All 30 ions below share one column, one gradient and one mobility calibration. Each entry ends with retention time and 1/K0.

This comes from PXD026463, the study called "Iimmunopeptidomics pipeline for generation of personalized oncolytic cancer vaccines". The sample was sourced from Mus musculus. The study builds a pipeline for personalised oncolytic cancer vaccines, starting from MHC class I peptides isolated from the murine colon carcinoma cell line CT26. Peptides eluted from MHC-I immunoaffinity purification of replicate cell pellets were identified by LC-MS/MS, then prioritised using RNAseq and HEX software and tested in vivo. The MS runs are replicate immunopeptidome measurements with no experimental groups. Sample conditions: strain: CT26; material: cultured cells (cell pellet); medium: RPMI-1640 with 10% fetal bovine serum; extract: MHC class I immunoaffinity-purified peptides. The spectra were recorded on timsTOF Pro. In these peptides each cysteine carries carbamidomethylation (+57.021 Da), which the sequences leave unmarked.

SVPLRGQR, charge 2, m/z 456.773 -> 1/K0 0.837, RT 10.8 min
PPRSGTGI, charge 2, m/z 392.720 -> 1/K0 0.760, RT 10.2 min
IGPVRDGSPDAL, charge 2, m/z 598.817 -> 1/K0 0.895, RT 16.5 min
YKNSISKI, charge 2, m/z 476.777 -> 1/K0 0.833, RT 11.1 min
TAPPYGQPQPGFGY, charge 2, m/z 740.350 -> 1/K0 1.005, RT 21.4 min
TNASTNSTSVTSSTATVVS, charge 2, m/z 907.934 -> 1/K0 1.142, RT 15.7 min
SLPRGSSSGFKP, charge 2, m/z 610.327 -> 1/K0 0.981, RT 11.2 min
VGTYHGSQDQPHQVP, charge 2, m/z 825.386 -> 1/K0 1.058, RT 12.4 min
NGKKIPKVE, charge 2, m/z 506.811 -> 1/K0 0.860, RT 3.5 min
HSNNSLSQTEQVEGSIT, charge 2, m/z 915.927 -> 1/K0 1.123, RT 15.5 min
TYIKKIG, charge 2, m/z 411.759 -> 1/K0 0.807, RT 8.2 min
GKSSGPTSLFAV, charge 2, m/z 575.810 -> 1/K0 0.905, RT 21.0 min
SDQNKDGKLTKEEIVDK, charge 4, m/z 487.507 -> 1/K0 0.806, RT 9.5 min
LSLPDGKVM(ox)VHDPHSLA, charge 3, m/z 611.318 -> 1/K0 0.931, RT 17.1 min
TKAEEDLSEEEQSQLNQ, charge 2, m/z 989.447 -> 1/K0 1.160, RT 15.4 min
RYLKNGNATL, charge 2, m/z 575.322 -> 1/K0 0.938, RT 10.1 min
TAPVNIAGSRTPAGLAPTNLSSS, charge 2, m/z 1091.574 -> 1/K0 1.239, RT 20.5 min
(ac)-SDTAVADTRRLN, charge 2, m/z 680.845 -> 1/K0 1.053, RT 13.8 min
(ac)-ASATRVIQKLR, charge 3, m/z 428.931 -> 1/K0 0.732, RT 15.6 min
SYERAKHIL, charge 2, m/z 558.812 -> 1/K0 0.929, RT 9.5 min
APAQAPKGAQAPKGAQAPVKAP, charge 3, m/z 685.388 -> 1/K0 1.034, RT 11.7 min
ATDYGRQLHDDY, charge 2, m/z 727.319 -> 1/K0 1.027, RT 14.0 min
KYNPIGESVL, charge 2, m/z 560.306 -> 1/K0 0.882, RT 19.6 min
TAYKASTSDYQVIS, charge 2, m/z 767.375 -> 1/K0 1.009, RT 15.4 min
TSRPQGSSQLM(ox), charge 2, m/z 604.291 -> 1/K0 0.904, RT 8.3 min
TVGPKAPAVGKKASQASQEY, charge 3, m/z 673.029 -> 1/K0 1.011, RT 11.0 min
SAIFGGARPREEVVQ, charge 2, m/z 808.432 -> 1/K0 1.134, RT 14.9 min
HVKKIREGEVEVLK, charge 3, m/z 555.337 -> 1/K0 0.873, RT 9.5 min
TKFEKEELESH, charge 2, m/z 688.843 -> 1/K0 0.992, RT 9.6 min
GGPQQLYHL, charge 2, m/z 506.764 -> 1/K0 0.842, RT 17.1 min